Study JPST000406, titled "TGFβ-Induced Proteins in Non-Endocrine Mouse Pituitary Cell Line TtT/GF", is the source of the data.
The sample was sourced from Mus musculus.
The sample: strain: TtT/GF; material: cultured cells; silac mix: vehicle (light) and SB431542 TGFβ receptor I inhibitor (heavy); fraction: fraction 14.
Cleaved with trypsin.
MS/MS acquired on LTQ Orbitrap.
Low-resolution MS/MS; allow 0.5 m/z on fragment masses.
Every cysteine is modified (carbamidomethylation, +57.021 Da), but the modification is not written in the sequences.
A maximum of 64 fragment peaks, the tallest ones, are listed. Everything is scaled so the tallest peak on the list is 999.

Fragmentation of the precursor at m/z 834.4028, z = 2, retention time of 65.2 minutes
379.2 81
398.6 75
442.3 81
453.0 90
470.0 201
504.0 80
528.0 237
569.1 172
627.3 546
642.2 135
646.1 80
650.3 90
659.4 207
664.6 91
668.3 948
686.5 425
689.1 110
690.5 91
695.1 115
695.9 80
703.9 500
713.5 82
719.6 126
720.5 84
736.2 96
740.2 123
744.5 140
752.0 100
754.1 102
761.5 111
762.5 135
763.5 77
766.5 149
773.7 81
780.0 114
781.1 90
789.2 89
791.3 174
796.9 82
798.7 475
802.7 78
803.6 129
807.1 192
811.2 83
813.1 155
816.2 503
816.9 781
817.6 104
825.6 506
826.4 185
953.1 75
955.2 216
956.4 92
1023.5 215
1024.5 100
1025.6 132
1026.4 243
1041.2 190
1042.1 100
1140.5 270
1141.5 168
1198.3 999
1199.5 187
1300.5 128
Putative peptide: FNAHGDANTIVCNTK(+6) (prob. 0.99)
PTMs: a heavy SILAC label on K15; Explained intensity: 46%; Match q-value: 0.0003
Peak annotations:
379.2 81 none
398.6 75 none
442.3 81 none
453.0 90 b4-NH3
470.0 201 b4
504.0 80 none
528.0 237 y4
569.1 172 none
627.3 546 y5
642.2 135 b6
646.1 80 none
650.3 90 none
659.4 207 none
664.6 91 none
668.3 948 y12++
686.5 425 none
689.1 110 none
690.5 91 none
695.1 115 b7-H2O
695.9 80 none
703.9 500 y13++
713.5 82 none
719.6 126 none
720.5 84 none
736.2 96 none
740.2 123 y6
744.5 140 none
752.0 100 none
754.1 102 none
761.5 111 none
762.5 135 none
763.5 77 none
766.5 149 none
773.7 81 none
780.0 114 none
781.1 90 none
789.2 89 none
791.3 174 none
796.9 82 none
798.7 475 none
802.7 78 none
803.6 129 none
807.1 192 none
811.2 83 none
813.1 155 none
816.2 503 none
816.9 781 none
817.6 104 none
825.6 506 precursor-H2O++
826.4 185 none
953.1 75 none
955.2 216 y8
956.4 92 y8 isotope
1023.5 215 none
1024.5 100 none
1025.6 132 none
1026.4 243 y9
1041.2 190 b10
1042.1 100 b10 isotope
1140.5 270 b11
1141.5 168 none
1198.3 999 y11
1199.5 187 y11 isotope
1300.5 128 b12